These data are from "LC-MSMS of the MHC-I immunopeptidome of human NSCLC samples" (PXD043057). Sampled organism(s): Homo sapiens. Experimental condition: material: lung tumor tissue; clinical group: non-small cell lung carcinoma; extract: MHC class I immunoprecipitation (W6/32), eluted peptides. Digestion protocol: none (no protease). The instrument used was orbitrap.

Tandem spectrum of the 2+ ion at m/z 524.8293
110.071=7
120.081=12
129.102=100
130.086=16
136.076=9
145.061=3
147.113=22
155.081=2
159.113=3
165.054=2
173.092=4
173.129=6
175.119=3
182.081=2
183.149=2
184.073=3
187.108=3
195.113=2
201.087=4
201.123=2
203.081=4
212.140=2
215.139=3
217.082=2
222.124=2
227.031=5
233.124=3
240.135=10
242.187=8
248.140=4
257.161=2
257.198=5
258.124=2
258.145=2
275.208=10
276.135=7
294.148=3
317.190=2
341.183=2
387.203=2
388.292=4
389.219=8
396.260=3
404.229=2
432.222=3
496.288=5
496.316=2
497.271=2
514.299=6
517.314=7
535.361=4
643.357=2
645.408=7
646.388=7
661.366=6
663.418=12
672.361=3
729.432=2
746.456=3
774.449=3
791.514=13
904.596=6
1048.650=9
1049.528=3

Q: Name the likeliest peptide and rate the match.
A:
1. GSLKQFLKK - 99%

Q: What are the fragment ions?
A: 129.102: y1-H2O; 147.113: y1; 130.086: y1-NH3; 791.514: y6; 120.081: Imm-F; 663.418: y5; 275.208: y2; 240.135: b3-H2O; 1048.650: precursor; 389.219: internal QFL; 646.388: y5-NH3; 517.314: internal LKQF; 904.596: y7; 514.299: b5; 661.366: b6; 496.288: b5-H2O; 257.198: y2-H2O; 535.361: y4; 388.292: y3; 774.449: b7; 746.456: a7; 145.061: b2; 396.260: y6++; 496.316: y8++; 404.229: internal KQF; 643.357: b6-H2O; 258.145: b3; 497.271: b5-NH3

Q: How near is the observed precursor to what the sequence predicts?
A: Using the theoretical m/z of 524.8293, one obtains an error of 0.0 ppm.

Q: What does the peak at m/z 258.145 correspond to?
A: m/z 258.145 is b3: the first 3 residues (GSL), charge 1+.